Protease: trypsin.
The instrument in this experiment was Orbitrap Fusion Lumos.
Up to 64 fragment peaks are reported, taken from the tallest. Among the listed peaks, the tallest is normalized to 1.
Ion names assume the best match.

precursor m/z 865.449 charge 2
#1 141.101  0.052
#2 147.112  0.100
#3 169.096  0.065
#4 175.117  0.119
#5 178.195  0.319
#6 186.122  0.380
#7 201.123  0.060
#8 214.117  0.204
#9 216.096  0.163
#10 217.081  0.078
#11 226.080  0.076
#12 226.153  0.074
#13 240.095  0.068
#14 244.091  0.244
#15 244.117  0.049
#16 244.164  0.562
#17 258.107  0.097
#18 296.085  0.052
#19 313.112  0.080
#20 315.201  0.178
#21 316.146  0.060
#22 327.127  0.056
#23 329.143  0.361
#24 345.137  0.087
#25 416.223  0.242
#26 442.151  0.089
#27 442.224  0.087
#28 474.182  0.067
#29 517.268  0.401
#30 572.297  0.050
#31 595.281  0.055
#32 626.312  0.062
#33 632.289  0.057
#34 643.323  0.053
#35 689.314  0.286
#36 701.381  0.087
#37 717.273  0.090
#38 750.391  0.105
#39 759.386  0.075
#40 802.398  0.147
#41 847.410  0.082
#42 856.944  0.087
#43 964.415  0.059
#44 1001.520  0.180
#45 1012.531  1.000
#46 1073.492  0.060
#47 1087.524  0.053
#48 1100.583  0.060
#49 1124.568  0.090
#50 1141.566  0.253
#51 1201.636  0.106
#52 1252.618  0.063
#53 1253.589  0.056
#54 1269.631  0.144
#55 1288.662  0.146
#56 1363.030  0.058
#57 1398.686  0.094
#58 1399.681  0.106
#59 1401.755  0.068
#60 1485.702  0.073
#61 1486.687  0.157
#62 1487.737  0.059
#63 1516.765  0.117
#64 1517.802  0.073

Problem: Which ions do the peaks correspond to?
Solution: 147.112 (y1), 186.122 (a2), 214.117 (b2), 226.153 (y2-H2O), 244.164 (y2), 315.201 (y3), 316.146 (int. DLS), 329.143 (b3), 442.224 (b4), 701.381 (y13²⁺), 856.944 (parent-NH3²⁺), 1001.520 (y9), 1087.524 (b10), 1100.583 (y10), 1201.636 (y11), 1288.662 (y12), 1401.755 (y13), 1516.765 (y14)

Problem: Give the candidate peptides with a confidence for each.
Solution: NVDLSTVDKDQSIAPK - firm, 99%

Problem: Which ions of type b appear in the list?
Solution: b2, b3, b4 and b10.

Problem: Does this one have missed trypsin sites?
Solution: The enzyme failed to cut after K9, giving a count of 1.

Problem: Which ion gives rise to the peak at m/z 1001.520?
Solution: The peak at m/z 1001.520 is the ion y9, which here means the last 9 residues (DKDQSIAPK), charge 1+.

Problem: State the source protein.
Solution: Dolichyl-diphosphooligosaccharide--protein glycosyltransferase subunit 2 (RPN2, P04844), residues 377 to 392.